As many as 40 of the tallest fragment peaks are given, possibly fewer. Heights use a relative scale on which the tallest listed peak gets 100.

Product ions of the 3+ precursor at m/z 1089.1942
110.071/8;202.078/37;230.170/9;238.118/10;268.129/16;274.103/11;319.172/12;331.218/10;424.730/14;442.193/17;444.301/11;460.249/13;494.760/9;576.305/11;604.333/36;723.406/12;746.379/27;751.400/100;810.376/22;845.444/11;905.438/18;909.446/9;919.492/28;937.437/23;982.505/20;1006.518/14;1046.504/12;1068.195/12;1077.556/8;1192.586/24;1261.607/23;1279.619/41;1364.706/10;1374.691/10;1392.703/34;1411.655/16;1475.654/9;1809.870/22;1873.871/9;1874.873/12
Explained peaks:
319.172 y3
576.305 y6
810.376 y8
909.446 y9
1046.504 y10
1475.654 y14
1873.871 y18
937.437 y18^2
331.218 b1
444.301 b2
604.333 b3
751.400 b4
919.492 b6
1006.518 b7
1077.556 b8
1192.586 b9
1279.619 b10
1392.703 b11
746.379 y8-64
845.444 y9-64
982.505 y10-64
1411.655 y14-64
1809.870 y18-64
905.438 y18-64^2
1261.607 b10-18
1374.691 b11-18
723.406 a4
1364.706 a11
274.103 internal SAD
442.193 internal PASAD
110.071 Imm-H
230.170 tag ion
1874.873 y18 13C
Proposed peptides:
1. (+229.16)-TLC(+57.02)FPASADSIPTSLGQEDHVSM(+15.99)GSISGR, probability 99%
Theoretical neutral mass: 3264.5594 Da; Precursor mass error: +0.4 ppm; Bonds covered: 16 of 28; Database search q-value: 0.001; Measured neutral mass: 3264.561 Da

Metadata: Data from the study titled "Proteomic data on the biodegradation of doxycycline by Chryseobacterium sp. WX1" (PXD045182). The biological material was derived from Chryseobacterium sp. P567. Recorded for this sample: strain: WX1; material: cells; time: 24 h; medium: doxycycline degradation medium. The protease used was trypsin. Run on Orbitrap Exploris 480, fragmented with HCD.